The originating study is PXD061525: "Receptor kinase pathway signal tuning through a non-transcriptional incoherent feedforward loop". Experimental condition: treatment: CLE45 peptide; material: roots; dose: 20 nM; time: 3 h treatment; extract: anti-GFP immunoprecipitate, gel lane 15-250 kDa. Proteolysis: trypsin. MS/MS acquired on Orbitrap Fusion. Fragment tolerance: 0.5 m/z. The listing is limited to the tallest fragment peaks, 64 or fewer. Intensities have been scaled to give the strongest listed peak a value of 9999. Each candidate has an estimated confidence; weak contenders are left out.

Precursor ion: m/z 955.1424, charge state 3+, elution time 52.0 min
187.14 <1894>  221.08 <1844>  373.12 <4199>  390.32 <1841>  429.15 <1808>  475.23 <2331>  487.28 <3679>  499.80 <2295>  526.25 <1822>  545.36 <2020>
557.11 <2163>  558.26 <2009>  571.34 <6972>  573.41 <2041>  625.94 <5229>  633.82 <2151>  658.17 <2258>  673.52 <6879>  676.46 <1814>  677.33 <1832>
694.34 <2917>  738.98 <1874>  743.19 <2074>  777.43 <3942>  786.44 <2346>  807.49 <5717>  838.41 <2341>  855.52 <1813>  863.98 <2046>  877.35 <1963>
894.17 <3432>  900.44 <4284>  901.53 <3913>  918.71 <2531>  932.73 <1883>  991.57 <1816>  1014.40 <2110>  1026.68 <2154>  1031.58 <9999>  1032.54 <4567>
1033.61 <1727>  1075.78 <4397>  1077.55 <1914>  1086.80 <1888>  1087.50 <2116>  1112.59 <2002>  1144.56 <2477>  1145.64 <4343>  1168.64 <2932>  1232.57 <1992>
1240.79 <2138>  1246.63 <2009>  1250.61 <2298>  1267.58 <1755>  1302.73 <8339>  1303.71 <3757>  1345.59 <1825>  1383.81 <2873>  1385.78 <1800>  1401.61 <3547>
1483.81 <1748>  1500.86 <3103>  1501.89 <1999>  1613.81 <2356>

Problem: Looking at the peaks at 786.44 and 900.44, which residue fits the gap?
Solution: The spacing of 114.00 matches asparagine (N), whose residue mass is 114.04.

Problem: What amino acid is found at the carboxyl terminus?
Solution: R, arginine.

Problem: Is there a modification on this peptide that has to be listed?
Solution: No, nothing to report.

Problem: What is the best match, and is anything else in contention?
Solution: FGETQMTVNNQIVVGTLMNLADNPTR (very high)

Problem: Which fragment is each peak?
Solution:
y_3	373.12
y_4	487.28
y_6	673.52
y_7	786.44
y_8	900.44
y_9	1031.58
y_10	1144.56
y_12	1302.73
y_13	1401.61
y_14	1500.86
y_15	1613.81
y_15^2	807.49
b_6	694.34
b_8	894.17
b_11	1250.61
b_11^2	625.94
y_9-NH3	1014.40
y_14-NH3	1483.81
b_5-H2O	545.36
b_6-NH3	677.33
b_7-H2O	777.43
b_8-NH3	877.35
b_9-NH3	991.57
b_11-H2O	1232.57
b_2-H2O or y_3^2	187.14
b_12-H2O or b_25^2	1345.59
y_9 iso1	1032.54
y_12 iso1	1303.71
y_14 iso1	1501.89

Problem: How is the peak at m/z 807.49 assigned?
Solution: The identity of the m/z 807.49 peak is y_15^2: the last 15 residues (IVVGTLMNLADNPTR), charge 2+.

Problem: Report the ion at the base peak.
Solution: The ion at m/z 1031.58 is y_9, corresponding to the last 9 residues (MNLADNPTR), charge 1+.